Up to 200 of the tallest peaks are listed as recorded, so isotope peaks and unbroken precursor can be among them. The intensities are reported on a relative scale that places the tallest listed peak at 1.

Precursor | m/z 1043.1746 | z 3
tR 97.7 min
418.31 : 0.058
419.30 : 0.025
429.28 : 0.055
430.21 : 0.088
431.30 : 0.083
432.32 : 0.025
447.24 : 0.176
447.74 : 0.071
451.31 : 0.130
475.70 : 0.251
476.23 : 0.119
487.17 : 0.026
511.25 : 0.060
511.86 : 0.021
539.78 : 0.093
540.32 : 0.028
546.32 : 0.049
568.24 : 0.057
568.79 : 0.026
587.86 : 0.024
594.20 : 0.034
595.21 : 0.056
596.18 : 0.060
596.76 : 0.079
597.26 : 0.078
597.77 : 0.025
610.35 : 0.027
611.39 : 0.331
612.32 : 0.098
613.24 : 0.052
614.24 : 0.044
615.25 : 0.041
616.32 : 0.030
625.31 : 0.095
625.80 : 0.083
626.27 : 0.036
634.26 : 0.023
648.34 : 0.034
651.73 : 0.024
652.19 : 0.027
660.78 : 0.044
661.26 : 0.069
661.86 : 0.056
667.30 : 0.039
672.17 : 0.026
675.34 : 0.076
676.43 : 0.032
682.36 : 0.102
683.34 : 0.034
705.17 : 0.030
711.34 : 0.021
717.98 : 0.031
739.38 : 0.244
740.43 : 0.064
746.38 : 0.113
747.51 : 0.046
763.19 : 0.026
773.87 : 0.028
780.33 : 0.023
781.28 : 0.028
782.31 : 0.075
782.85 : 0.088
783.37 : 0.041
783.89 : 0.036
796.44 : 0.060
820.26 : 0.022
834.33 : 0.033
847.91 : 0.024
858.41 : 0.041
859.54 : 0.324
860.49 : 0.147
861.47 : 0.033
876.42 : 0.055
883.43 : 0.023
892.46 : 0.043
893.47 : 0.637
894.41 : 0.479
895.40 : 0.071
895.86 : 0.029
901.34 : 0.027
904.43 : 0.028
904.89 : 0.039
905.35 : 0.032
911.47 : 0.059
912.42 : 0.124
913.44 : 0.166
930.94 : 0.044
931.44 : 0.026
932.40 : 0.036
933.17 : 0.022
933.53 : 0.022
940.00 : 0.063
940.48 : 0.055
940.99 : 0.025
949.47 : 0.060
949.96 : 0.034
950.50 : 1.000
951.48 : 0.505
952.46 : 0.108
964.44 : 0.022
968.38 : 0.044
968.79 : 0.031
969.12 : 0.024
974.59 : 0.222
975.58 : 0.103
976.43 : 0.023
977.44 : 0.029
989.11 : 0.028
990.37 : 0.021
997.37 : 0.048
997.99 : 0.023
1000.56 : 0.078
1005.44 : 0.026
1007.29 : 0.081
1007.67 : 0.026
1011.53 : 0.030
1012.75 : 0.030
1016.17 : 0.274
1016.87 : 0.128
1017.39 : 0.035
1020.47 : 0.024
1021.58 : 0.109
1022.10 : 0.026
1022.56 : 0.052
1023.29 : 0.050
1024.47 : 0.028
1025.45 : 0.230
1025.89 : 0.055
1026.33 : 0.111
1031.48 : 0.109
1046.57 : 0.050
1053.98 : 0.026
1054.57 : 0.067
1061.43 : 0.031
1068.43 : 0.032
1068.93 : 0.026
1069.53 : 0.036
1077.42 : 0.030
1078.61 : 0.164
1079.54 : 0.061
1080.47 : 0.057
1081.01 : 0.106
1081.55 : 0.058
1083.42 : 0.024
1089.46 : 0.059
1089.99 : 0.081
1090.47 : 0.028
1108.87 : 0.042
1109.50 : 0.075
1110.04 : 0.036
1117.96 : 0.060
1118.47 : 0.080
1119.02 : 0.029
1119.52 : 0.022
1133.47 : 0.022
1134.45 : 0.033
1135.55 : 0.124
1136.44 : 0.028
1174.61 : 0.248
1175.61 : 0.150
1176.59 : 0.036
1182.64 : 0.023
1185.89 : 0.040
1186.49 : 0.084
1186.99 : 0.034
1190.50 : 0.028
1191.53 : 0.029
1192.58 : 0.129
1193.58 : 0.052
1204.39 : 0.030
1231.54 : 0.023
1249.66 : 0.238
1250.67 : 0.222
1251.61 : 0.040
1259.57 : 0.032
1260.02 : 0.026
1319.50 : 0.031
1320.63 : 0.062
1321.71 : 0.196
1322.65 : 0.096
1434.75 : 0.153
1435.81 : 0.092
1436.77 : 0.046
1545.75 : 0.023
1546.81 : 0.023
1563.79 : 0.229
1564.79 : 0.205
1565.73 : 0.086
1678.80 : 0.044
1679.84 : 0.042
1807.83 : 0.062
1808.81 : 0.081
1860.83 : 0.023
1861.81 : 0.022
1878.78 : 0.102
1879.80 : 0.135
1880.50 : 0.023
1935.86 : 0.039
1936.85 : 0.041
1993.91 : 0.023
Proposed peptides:
1. [TMTpro]-LQEALDAEM[Oxidation]LEDEAGGGGAGPGGAC[Carbamidomethyl]K[TMTpro] 99%
Chemical formula: C117[13C]14H213N31[15N]4O48S2
Monoisotopic mass: 3126.5095 Da
Error: -2.4 ppm
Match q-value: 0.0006
Protein match: Heterogeneous nuclear ribonucleoprotein U-like protein 2 (HNRNPUL2, Q1KMD3)
Residues whose order the peaks leave open: A7-E8
Peak annotations:
m/z 418.31: b(1)
m/z 447.24: y(6)²⁺
m/z 451.31: y(1)
m/z 475.70: y(7)²⁺
m/z 539.78: y(9)²⁺
m/z 546.32: b(2)
m/z 611.39: y(2)
m/z 612.32: y(2) isotope
m/z 625.31: y(12)²⁺
m/z 675.34: b(3)
m/z 676.43: b(3) isotope
m/z 682.36: y(3)
m/z 683.34: y(3) isotope
m/z 739.38: y(4)
m/z 740.43: y(4) isotope
m/z 746.38: b(4)
m/z 747.51: b(4) isotope
m/z 782.85: y(15)²⁺
m/z 796.44: y(5)
m/z 859.54: b(5)
m/z 860.49: b(5) isotope
m/z 893.47: y(6)
m/z 950.50: y(7)
m/z 951.48: y(7) isotope
m/z 974.59: b(6)
m/z 975.58: b(6) isotope
m/z 1021.58: y(8)
m/z 1025.45: b(17)²⁺
m/z 1078.61: y(9)
m/z 1079.54: y(9) isotope
m/z 1089.99: b(19)²⁺
m/z 1118.47: b(20)²⁺ or y(10)-NH3
m/z 1135.55: y(10)
m/z 1136.44: y(10) isotope
m/z 1174.61: b(8)
m/z 1192.58: y(11)
m/z 1193.58: y(11) isotope
m/z 1249.66: y(12)
m/z 1250.67: y(12) isotope
m/z 1320.63: y(13)
m/z 1321.71: b(9)
m/z 1322.65: b(9) isotope
m/z 1434.75: b(10)
m/z 1435.81: b(10) isotope
m/z 1545.75: b(11)-H2O
m/z 1563.79: b(11)
m/z 1678.80: b(12)
m/z 1679.84: b(12) isotope
m/z 1807.83: b(13)
m/z 1808.81: b(13) isotope
m/z 1878.78: b(14)
m/z 1879.80: b(14) isotope

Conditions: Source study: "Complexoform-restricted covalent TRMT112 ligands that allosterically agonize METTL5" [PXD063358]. The specimen is from Homo sapiens. The sample: strain: Ramos; material: cells; extract: streptavidin enrichment of probe-labelled proteins (protein-directed ABPP); method: TMT multiplex, MS3, Orbitrap; multiplexed conditions: DMSO or competitors FWG-1A, FWG-1B, FWG-2A, FWG-2B (50 µM, 3 h) followed by alkyne probes FWG-3A, FWG-3B, FWG-4A, FWG-4B (10 µM, 1 h); fraction: 04. The proteins underwent trypsin digestion. Peptide fragmentation: CID. Expect fragment mass errors of up to 0.5 m/z.